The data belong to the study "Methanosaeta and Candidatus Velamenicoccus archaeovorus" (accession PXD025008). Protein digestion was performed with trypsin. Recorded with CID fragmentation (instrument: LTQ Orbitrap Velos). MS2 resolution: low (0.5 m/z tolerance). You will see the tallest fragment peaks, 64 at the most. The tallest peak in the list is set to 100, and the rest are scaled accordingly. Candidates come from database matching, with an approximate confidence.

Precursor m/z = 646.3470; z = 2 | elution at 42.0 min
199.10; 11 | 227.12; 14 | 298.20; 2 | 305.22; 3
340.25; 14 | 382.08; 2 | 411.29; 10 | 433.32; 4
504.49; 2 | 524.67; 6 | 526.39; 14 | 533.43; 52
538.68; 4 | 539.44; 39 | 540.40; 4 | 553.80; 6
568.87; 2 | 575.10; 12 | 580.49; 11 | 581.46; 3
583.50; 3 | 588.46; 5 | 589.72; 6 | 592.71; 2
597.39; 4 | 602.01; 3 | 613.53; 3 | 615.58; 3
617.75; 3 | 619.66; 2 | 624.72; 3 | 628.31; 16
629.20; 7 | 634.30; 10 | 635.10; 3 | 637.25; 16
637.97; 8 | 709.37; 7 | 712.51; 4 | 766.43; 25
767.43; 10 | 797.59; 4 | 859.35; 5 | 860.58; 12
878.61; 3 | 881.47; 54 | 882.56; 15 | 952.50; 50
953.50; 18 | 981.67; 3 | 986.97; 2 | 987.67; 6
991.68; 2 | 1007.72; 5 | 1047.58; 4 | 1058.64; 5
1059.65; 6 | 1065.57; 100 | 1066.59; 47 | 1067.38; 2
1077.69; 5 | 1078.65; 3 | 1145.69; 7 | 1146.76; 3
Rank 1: IILADGEFQASK
Chance of being right: 99%
Next best: none found
Modifications: none; Elemental formula: C58H94N14O19; Calculated monoisotopic mass: 1290.6820 Da; Mass error: -1.9 ppm; Intensity explained: 71%; Cleavages seen: 10 of 11; Measured neutral mass: 1290.679 Da; Residues the ladder does not order: none
What each peak is: 305.22 = y(3); 433.32 = y(4); 580.49 = y(5); 709.37 = y(6); 766.43 = y(7); 881.47 = y(8); 952.50 = y(9); 1065.57 = y(10); 533.43 = y(10)^2; 227.12 = b(2); 340.25 = b(3); 411.29 = b(4); 526.39 = b(5); 583.50 = b(6); 712.51 = b(7); 987.67 = b(9); 1058.64 = b(10); 1145.69 = b(11); 1047.58 = y(10)-H2O; 199.10 = a(2); 637.25 = parent-H2O^2; 581.46 = y(5) M+1; 767.43 = y(7) M+1; 882.56 = y(8) M+1; 953.50 = y(9) M+1; 1066.59 = y(10) M+1; 1146.76 = b(11) M+1